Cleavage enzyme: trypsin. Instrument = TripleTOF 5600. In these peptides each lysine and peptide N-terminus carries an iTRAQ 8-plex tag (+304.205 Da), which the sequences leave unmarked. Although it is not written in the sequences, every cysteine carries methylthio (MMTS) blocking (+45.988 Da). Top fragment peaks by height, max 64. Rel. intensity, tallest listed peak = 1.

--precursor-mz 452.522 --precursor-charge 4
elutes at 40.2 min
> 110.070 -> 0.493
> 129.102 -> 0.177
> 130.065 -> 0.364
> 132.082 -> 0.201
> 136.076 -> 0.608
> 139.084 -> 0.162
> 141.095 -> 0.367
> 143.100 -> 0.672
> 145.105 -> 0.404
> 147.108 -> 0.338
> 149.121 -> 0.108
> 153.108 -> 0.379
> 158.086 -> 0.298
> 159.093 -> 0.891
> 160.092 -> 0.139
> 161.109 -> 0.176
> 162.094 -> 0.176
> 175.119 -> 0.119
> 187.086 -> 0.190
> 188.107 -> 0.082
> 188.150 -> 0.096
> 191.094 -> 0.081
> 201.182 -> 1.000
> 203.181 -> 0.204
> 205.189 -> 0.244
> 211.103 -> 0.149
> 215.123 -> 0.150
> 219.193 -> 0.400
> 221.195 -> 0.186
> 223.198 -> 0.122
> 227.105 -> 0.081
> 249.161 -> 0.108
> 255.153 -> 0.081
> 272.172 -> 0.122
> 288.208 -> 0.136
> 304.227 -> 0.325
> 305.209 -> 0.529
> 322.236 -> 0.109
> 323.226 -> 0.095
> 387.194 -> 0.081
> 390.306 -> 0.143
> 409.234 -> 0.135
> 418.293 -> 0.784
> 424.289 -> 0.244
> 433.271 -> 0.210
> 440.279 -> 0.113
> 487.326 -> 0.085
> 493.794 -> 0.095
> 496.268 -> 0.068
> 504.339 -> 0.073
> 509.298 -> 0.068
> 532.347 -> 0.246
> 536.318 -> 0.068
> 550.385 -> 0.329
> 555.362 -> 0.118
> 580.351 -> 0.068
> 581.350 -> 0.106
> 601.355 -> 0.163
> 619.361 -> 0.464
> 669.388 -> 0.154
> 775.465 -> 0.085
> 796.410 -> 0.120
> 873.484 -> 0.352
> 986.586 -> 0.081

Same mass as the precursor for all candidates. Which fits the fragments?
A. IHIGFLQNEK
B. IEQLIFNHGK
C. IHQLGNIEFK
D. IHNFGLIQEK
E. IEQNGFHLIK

D = IHNFGLIQEK. Totals of matched b and y ions: 3 for A, 1 for B, 2 for C, 7 for D and 1 for E.

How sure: 0.95
Peak assignments: immonium H = 110.070, whole tag = 305.209, a1 = 390.306, b1 = 418.293, b6^2+ = 493.794, b2 = 555.362, y2 = 580.351, b3 = 669.388, b5 = 873.484, b6 = 986.586